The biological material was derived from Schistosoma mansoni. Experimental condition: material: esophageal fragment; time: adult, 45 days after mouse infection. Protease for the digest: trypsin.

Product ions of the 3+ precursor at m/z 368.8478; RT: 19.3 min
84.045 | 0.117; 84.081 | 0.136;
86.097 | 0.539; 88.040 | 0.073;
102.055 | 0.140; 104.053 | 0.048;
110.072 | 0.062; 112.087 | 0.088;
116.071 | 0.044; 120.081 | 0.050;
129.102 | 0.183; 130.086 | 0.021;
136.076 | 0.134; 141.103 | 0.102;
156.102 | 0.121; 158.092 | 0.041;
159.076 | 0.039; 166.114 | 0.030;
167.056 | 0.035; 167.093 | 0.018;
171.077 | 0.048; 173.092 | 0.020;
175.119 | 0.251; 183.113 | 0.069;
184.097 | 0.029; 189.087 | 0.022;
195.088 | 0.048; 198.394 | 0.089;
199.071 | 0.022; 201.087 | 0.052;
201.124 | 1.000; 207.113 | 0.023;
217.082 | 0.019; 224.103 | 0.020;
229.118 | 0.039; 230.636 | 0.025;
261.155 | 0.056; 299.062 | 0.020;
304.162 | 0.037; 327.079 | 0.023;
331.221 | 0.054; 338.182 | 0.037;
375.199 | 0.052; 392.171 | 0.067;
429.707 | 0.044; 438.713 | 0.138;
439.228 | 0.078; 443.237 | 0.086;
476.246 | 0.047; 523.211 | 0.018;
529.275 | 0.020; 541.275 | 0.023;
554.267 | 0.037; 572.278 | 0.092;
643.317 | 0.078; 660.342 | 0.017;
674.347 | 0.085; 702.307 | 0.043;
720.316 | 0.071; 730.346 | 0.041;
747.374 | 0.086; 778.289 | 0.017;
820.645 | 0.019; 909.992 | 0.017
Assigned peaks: y1 +R at 175.119; y2 +R at 331.221; y2²⁺ at 166.114; y3²⁺ +E at 230.636; y5 +AE at 660.342; y6 +S at 747.374; y7²⁺ +E at 438.713; b2 +DI at 229.118; y1-NH3 at 158.092; y3-NH3 at 443.237; y4-NH3 at 572.278; y5-NH3 at 643.317; y6-NH3 at 730.346; y7-H2O²⁺ at 429.707; a1 at 88.040; a2 at 201.124; internal-SA at 159.076; internal-AE-CO at 173.092; internal-ES-CO at 189.087; internal-ES-H2O at 199.071; internal-AE at 201.087; internal-ES at 217.082; E-H2O immonium at 84.045; L/I immonium at 86.097; E immonium at 102.055; R-NH3 immonium at 112.087
Ranked matches: {"DIESAEERR": "99%"}
PTMs: none; Error: +0.8 ppm; Bonds covered: 6 of 8; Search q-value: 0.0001; Source protein: 26S proteasome regulatory subunit RPN3 (G4LV41); Residues: 366-374; Neutral mass: 1103.522 Da